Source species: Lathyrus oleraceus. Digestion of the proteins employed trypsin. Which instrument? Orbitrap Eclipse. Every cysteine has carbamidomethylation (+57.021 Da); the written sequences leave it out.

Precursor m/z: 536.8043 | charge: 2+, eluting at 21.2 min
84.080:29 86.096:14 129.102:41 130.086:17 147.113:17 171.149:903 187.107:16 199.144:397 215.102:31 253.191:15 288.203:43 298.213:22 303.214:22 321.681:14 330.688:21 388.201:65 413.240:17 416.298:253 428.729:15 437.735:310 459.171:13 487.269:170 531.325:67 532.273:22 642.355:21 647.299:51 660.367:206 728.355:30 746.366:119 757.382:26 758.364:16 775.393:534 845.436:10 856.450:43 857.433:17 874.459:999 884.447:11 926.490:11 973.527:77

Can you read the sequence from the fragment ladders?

Since the precursor at m/z 536.8043 has charge 2+, its neutral mass is 1071.594 Da.

y-ion series, C-terminus onward, starting at 19.018 (water plus a proton):
y1 147.113: +128.095 = K
y2 303.214: +156.101 = R
y3 416.298: +113.084 = L/I
y4 531.325: +115.027 = D
y5 660.367: +129.042 = E
y6 775.393: +115.026 = D
y7 874.459: +99.066 = V
y8 973.527: +99.068 = V
Final y -> MH+: 99.07 = V

Series: b; read from: N-terminus; start: a proton (1.007):
b2 199.144: +198.137 = maybe V + V
b3 298.213: +99.069 = V
b4 413.240: +115.027 = D
b? 926.490: +513.250 = a gap of unknown composition
MH+ minus water minus the last b ion: 128.10 = K

The peptide VVVDEDLRK is the match, with a theoretical mass of 1071.592 Da. The masses do not tell L from I, so that choice is not read from the ladders.

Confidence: confident
Annotated peaks: 84.08 [K-NH3 immonium]; 86.10 [L/I immonium]; 129.10 [y1-H2O]; 130.09 [y1-NH3]; 147.11 [y1]; 171.15 [a2]; 187.11 [int(VD-CO)]; 199.14 [b2]; 215.10 [int(VD)]; 298.21 [b3]; 303.21 [y2]; 321.68 [y5-H2O(2+)]; 330.69 [y5(2+)]; 388.20 [y6(2+)]; 413.24 [b4]; 416.30 [y3]; 428.73 [y7-H2O(2+)]; 437.74 [y7(2+)]; 459.17 [int(VDED)]; 487.27 [y8(2+)]; 531.33 [y4]; 642.36 [y5-H2O]; 660.37 [y5]; 757.38 [y6-H2O]; 758.36 [y6-NH3]; 775.39 [y6]; 856.45 [y7-H2O]; 857.43 [y7-NH3]; 874.46 [y7]; 926.49 [b8]; 973.53 [y8]